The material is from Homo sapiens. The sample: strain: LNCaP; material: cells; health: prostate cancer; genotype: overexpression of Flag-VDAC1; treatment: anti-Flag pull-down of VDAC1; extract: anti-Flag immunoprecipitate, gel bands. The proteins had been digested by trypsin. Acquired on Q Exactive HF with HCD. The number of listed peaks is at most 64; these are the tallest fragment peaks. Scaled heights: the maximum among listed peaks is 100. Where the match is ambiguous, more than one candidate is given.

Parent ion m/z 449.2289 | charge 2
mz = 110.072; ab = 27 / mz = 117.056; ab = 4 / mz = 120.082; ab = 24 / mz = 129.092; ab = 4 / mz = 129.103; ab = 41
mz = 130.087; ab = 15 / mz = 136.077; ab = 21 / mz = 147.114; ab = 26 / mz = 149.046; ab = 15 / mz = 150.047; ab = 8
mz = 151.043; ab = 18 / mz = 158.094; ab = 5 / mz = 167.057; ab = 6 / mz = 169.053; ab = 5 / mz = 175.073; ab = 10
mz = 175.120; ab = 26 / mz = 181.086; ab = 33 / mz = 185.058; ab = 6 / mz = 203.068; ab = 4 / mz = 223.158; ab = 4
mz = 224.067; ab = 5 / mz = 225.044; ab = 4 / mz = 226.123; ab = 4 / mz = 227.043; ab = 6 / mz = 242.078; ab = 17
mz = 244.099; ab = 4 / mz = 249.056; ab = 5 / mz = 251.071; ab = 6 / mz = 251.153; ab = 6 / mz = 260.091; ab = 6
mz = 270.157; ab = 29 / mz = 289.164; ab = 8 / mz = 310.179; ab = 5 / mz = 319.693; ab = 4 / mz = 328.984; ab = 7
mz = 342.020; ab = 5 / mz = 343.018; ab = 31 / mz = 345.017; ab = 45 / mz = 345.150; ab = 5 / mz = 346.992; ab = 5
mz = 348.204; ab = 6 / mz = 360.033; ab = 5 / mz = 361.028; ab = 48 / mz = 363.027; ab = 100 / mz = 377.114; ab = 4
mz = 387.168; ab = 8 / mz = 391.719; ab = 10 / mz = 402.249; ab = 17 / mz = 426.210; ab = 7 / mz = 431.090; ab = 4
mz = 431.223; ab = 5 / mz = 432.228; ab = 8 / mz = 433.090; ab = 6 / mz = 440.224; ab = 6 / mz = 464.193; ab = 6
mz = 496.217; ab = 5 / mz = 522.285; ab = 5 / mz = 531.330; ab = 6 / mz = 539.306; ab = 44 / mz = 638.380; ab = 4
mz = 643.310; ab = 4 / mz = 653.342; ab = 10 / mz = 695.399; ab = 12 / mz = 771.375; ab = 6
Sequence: DSGVHLNR
Estimated probability: 0.99
Formula: C36H60N14O13
Matched intensity: 30%
Bonds covered: 7 of 7
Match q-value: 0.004
From protein: Zinc finger CCCH domain-containing protein 14 (ZC3H14, Q6PJT7)
Protein's organism: Homo sapiens
Precursor neutral mass: 896.443 Da
Order not fixed by the main ion series: none
Ions assigned: 539.31 y4, 270.16 y4 2+, 110.07 immonium H, 175.12 y1, 402.25 y3, 242.08 b3-H2O, 695.40 y6, 391.72 y7 2+, 175.07 a2, 289.16 y2, 348.20 y6 2+, 440.22 precursor-H2O 2+, 260.09 b3, 185.06 b2-H2O, 522.29 y4-NH3, 158.09 y1-NH3, 496.22 b5, 638.38 y5, 319.69 y5 2+, 203.07 b2